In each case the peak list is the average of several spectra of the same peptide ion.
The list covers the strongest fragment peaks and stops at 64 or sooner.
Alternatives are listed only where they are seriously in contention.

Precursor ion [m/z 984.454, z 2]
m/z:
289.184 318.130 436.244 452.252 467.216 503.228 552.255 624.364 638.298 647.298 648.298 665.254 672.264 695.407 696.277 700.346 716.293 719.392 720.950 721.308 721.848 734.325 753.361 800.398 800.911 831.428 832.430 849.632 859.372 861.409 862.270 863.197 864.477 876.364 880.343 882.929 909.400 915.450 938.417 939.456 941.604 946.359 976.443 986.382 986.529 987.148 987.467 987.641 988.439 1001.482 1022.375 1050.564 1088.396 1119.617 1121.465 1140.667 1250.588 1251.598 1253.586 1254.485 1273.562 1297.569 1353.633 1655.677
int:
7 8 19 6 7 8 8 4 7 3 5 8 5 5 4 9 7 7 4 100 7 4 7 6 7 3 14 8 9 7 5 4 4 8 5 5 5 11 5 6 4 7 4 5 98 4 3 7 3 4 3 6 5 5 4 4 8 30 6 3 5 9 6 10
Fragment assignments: 289.184 y3 | 436.244 y4 | 638.298 y6 | 1121.465 y9 | 859.372 y14^2 | 647.298 b5 | 734.325 b6 | 721.308 y12-17^2
First choice: HLC[Carbamidomethyl]VHSIC[Carbamidomethyl]HWSDFAAK (90%)
Modified residues: carbamidomethylation on C3 and carbamidomethylation on C8; Chemical formula: C87H126N26O23S2; Monoisotopic mass: 1966.8931 Da; Share of listed intensity explained: 25%; Bonds covered: 7 of 15

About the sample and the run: The sample originates from Zea mays. Fragmentation technique: CID.